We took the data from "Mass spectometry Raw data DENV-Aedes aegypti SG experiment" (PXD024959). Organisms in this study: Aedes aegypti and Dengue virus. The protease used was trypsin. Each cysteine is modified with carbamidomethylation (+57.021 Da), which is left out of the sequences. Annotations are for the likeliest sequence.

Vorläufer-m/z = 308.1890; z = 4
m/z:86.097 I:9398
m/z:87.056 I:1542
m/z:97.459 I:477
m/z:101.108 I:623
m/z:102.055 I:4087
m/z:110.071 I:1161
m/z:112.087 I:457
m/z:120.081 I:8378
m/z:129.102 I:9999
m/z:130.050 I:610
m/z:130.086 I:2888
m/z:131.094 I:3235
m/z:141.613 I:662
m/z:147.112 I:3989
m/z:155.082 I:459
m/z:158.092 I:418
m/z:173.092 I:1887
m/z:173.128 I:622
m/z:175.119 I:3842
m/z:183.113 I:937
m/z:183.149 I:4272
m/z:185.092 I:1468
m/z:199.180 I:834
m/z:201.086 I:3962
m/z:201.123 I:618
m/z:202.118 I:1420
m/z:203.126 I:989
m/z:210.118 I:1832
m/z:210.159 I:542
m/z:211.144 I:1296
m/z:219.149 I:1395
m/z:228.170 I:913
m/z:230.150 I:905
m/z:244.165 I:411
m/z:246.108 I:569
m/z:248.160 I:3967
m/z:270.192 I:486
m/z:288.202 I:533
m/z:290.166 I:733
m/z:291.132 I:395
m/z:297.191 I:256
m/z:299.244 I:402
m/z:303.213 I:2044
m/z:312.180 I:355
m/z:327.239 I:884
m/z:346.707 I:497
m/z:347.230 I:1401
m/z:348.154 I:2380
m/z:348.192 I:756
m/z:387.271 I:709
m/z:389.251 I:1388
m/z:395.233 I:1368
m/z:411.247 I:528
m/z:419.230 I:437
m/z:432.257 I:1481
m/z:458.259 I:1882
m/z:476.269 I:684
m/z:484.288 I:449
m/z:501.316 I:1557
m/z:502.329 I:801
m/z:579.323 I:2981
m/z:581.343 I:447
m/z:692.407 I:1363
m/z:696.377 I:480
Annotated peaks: 86.097 -> imm L/I, 87.056 -> imm N, 101.108 -> a1, 102.055 -> imm E, 112.087 -> imm R-NH3, 120.081 -> imm F, 158.092 -> y1-NH3, 175.119 -> y1, 210.159 -> b2-H2O, 211.144 -> b2-NH3, 228.170 -> b2, 290.166 -> y4^2, 299.244 -> a3, 303.213 -> y2, 327.239 -> b3, 346.707 -> y5^2, 395.233 -> y6^2, 432.257 -> y3, 579.323 -> y4, 692.407 -> y5
Best match: KVVNPLFEKR (confidence 99%)
Modifications: none
Calculated monoisotopic mass: 1228.7292 Da
Explained intensity: 40%
Cleavages seen: 8 of 9
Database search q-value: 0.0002
Neutral mass: 1228.727 Da
Order not fixed by the main ion series: K1-V2